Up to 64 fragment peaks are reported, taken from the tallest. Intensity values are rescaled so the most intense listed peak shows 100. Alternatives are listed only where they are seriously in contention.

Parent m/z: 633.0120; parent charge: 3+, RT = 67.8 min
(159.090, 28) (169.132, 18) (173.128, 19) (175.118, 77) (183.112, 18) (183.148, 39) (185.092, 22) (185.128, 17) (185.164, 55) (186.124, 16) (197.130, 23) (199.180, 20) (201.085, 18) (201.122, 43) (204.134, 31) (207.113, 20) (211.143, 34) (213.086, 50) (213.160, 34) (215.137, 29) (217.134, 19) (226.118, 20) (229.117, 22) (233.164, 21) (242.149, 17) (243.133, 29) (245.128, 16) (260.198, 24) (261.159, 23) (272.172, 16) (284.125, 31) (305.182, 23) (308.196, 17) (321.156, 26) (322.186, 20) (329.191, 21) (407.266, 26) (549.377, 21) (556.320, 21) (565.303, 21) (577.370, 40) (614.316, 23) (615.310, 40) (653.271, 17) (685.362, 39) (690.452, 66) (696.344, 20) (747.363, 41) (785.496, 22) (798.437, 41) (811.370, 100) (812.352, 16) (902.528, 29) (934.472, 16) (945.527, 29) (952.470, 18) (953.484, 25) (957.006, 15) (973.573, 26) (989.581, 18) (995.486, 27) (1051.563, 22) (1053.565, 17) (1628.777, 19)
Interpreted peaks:
| m/z | ion |
|---|---|
| 204.13 | y2 +GK |
| 305.18 | y3 +T |
| 565.30 | y5 +M(+15.99)L |
| 696.34 | y6 +M |
| 811.37 | y7 +D |
| 995.49 | y9 +AL |
| 211.14 | b2 +LP |
| 308.20 | b3 +P |
| 577.37 | b6 +LVG |
| 690.45 | b7 +L |
| 902.53 | b9 +PD |
| 973.57 | b10 +A |
| 186.12 | y2-H2O |
| 201.12 | y4-NH3^2 |
| 183.15 | a2 |
| 549.38 | a6 |
| 284.13 | internal PDA |
| 407.27 | internal PPLV |
Candidate sequences:
1. LPPLVGLPDALDMM(+15.99)LTGK (prob. 95%)
Modified residues: oxidation on M14
Formula: C85H145N19O25S2
Monoisotopic mass: 1896.0100 Da
Intensity explained: 34%
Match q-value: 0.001
Neutral mass: 1896.014 Da
Order not fixed by the main ion series: L1-P2, L4-G6, P8-D9, M14-L15, G17-K18

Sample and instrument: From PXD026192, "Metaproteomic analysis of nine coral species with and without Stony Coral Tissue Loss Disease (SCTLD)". Recorded for this sample: organism: Meandrina meandrites; material: coral nubbin (tissue with skeleton). Proteins were digested with trypsin. For these measurements the instrument was Orbitrap Fusion Lumos.